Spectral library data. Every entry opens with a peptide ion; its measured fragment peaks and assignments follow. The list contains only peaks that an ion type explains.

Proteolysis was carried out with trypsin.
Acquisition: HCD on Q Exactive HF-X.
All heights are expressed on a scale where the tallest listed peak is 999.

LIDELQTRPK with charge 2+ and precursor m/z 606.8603
101.073 999 Q immonium
129.104 439 y1-H2O+
130.088 68 y1-NH3+
147.115 292 y1+
199.183 389 a2+
226.158 69 y2-H2O+
227.179 85 b2+
244.169 426 y2+
342.208 74 b3+
493.772 85 y8++
501.322 74 y4+
550.316 75 y9++
629.378 137 y5+
742.467 94 y6+
986.537 385 y8+
Posterior probability: 0.99

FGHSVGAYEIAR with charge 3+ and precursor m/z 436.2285
102.057 80 E immonium
110.073 83 H immonium
120.083 148 F immonium
136.078 999 Y immonium
175.121 216 y1+
229.133 59 y2-NH3+
246.159 194 y2+
265.121 57 int(YE-CO)
293.117 57 int(YE)
342.161 39 b3+
359.245 416 y3+
470.281 110 y4-H2O+
488.289 469 y4+
510.251 42 b5-H2O+
585.286 61 b6+
628.327 70 a7+
638.314 94 b7-H2O+
651.354 133 y5+
656.323 192 b7+
Posterior probability: 0.99

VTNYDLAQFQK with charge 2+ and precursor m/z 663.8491
120.083 193 F immonium
129.104 259 y1-H2O+
130.088 204 y1-NH3+
136.078 366 Y immonium
147.115 518 y1+
173.131 999 a2+
183.115 295 b2-H2O+
201.126 737 b2+
216.101 412 int(TN)
250.122 506 int(NY-CO)
258.148 197 y2-NH3+
275.175 244 y2+
276.138 146 int(QF)
278.117 241 int(NY)
297.160 465 b3-H2O+
315.171 246 b3+
393.145 176 int(NYD)
422.246 551 y3+
533.279 199 y4-NH3+
550.305 396 y4+
621.344 694 y5+
734.430 568 y6+
849.457 876 y7+
1012.523 586 y8+
1126.566 602 y9+
1227.609 151 y10+
Posterior probability: 0.99